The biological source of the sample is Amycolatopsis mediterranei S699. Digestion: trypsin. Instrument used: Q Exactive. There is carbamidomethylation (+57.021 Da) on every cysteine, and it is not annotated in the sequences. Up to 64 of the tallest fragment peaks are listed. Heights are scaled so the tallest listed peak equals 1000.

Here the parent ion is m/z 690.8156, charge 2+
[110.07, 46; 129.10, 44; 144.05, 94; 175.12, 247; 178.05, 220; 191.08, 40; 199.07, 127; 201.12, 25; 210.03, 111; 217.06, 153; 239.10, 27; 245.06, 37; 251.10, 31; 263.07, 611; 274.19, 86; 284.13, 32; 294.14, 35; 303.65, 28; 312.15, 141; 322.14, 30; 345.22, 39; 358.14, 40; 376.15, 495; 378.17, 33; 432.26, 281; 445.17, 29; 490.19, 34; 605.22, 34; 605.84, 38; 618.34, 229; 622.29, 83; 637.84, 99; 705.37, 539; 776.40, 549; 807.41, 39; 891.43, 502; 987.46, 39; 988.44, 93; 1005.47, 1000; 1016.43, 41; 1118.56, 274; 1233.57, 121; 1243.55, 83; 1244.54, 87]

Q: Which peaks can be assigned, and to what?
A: 175.12 = y1, 199.07 = b2-CH4SO, 245.06 = b2-H2O, 263.07 = b2, 274.19 = y2, 312.15 = b3-CH4SO, 345.22 = y3, 358.14 = b3-H2O, 376.15 = b3, 432.26 = y4, 490.19 = b4, 605.22 = b5, 618.34 = y5, 705.37 = y6, 776.40 = y7, 891.43 = y8, 987.46 = y9-H2O, 988.44 = y9-NH3, 1005.47 = y9, 1118.56 = y10, 1233.57 = y11

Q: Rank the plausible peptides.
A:
  M[Oxidation]DLNDASWSAVR: 0.99